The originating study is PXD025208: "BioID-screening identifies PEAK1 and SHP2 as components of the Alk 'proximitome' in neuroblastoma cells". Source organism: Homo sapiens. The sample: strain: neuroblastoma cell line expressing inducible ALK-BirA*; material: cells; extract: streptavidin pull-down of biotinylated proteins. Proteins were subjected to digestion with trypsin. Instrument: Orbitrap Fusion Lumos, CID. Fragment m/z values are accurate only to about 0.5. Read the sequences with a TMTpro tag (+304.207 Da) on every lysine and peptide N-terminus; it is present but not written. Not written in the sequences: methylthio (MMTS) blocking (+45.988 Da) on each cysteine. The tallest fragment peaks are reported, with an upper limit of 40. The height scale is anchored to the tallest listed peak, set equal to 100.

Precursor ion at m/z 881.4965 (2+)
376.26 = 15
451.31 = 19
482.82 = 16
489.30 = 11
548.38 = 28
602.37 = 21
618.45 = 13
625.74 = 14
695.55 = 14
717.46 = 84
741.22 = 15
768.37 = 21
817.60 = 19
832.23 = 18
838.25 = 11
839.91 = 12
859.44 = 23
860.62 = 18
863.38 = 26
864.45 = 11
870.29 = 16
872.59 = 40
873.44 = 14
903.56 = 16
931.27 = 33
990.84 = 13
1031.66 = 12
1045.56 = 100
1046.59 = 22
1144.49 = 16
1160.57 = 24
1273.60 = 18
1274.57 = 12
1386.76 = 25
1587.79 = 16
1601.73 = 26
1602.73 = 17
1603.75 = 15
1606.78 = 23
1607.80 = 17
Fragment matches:
m/z 618.45: y(5)
m/z 859.44: y(8)
m/z 1045.56: y(10)
m/z 1160.57: y(11)
m/z 1273.60: y(12)
m/z 1386.76: y(13)
m/z 376.26: b(1)
m/z 489.30: b(2)
m/z 602.37: b(3)
m/z 717.46: b(4)
m/z 903.56: b(6)
m/z 1031.66: b(8)
m/z 1144.49: b(9)
m/z 1587.79: b(13)
m/z 872.59: p-H2O++
m/z 1046.59: y(10) iso1
m/z 1274.57: y(12) iso1
Candidate: ALLN[Deamidated]GEGAINMVVR 0.99
Calculated monoisotopic mass: 1760.9779 Da | Share of listed intensity explained: 53% | Cleavages seen: 8 of 13 | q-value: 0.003 | From protein: Disks large homolog 5 (DLG5, Q8TDM6) | Location: 694-707 | Species: Homo sapiens